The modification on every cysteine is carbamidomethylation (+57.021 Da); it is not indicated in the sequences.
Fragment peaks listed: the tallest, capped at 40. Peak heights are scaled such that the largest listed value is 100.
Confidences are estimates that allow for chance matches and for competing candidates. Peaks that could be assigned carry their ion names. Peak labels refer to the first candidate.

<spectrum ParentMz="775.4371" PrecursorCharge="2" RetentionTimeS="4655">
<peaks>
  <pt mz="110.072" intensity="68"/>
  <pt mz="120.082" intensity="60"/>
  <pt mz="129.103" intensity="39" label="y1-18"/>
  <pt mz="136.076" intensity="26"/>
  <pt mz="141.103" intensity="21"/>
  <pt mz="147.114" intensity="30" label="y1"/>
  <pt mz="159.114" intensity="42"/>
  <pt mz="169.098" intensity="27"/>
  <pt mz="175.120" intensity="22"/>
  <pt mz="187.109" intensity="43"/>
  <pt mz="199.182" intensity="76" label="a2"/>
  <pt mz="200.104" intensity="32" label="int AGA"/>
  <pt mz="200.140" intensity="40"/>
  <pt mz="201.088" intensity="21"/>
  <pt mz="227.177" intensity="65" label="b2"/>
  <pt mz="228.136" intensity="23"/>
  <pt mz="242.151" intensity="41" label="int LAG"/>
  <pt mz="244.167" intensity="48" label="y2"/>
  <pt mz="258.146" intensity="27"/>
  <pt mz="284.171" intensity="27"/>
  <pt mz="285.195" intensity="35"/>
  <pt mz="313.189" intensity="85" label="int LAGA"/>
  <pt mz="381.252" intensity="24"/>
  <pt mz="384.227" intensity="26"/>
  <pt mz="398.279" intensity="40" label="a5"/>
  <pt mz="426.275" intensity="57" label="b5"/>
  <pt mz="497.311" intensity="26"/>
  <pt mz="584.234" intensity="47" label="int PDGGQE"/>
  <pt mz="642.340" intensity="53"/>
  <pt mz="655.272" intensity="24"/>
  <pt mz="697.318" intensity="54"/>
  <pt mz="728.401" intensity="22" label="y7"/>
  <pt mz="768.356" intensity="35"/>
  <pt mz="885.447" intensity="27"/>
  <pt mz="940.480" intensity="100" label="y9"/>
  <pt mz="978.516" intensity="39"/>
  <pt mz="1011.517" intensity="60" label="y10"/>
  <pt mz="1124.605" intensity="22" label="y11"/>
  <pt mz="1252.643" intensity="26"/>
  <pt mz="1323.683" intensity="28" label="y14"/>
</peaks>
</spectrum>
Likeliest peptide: LLAGAIAPDGGQEIPK
Estimated confidence: 0.99
Other candidates: none found
PTMs: none; Molecular formula: C69H116N18O22; Monoisotopic mass: 1548.8512 Da; Precursor mass error: +5.5 ppm; Share of listed intensity explained: 49%; Backbone bonds with an ion: 7 of 15; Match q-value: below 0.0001; Source protein: Translation initiation factor RLI1 (RLI1, Q5AI20); Position in protein: 411-426; Protein's organism: Candida albicans; Stretches of unproven order: A3-A5, P8-D9, G10-I14

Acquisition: The sample was prepared from Candida albicans. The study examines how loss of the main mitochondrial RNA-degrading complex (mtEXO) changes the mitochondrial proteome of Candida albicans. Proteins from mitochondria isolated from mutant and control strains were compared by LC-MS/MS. Conditions of this sample: material: isolated mitochondria; extract: FASP trypsin digest. The protein sample was treated with trypsin for digestion. Fragment spectra were generated by HCD and measured on LTQ Orbitrap Elite.